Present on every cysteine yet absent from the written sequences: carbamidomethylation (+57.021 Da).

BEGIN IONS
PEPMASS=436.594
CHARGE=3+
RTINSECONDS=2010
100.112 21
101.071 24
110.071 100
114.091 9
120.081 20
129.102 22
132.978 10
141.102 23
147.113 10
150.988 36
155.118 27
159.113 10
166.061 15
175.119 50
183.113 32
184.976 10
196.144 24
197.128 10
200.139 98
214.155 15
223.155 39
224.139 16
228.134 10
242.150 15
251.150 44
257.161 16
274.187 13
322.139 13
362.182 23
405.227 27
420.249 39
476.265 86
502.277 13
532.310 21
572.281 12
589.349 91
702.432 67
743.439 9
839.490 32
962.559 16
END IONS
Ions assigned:
101.071,immonium Q
110.071,immonium H
175.119,y1
200.139,a2
214.155,int LQ-CO
223.155,int IH-CO
228.134,b2
242.150,int LQ
251.150,int IH
257.161,y2-NH3
274.187,y2
405.227,y3
420.249,y7++
476.265,y4
532.310,y9-NH3++
589.349,y5
702.432,y6
839.490,y7
ID: NLQIHIIAMVR (99%)
Modifications: none | Calculated monoisotopic mass: 1306.7544 Da | Intensity explained: 67% | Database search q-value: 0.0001 | Observed mass: 1306.760 Da

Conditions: The sample analysed here came from Roseburia intestinalis L1-82. Experimental condition: strain: L1-82; genome: PRJNA30005; medium: YCFA with 0.5% glucose; time: mid-exponential phase. Digestion of the proteins employed trypsin. Fragmentation was carried out by HCD, with Q Exactive as the instrument.